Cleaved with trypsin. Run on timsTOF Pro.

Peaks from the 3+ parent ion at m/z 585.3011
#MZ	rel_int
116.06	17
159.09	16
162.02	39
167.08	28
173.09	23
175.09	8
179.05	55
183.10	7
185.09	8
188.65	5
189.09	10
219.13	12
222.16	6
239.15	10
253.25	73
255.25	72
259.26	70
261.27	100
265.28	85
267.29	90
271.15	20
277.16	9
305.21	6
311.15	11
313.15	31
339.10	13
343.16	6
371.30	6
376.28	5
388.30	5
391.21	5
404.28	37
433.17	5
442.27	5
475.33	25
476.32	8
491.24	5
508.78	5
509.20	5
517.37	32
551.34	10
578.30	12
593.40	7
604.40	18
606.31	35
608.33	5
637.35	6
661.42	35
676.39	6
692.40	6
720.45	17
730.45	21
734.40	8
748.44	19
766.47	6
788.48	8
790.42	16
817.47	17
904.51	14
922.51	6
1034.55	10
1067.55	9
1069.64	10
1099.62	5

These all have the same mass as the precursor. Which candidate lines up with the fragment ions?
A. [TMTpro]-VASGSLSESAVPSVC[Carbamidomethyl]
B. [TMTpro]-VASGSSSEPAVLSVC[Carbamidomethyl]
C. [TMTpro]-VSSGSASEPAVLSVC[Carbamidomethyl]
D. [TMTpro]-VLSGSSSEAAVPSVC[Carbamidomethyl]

Answer D: [TMTpro]-VLSGSSSEAAVPSVC[Carbamidomethyl]. A count of matched b and y ions gives 3 for A, 3 for B, 2 for C and 7 for D.

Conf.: 99%
Labelled peaks:
179.05	y(1)
376.28	a(1)
404.28	b(1)
517.37	b(2)
604.40	b(3)
661.42	b(4)
720.45	a(5)
730.45	b(5)-H2O
748.44	b(5)
817.47	b(6)-H2O
904.51	b(7)-H2O
922.51	b(7)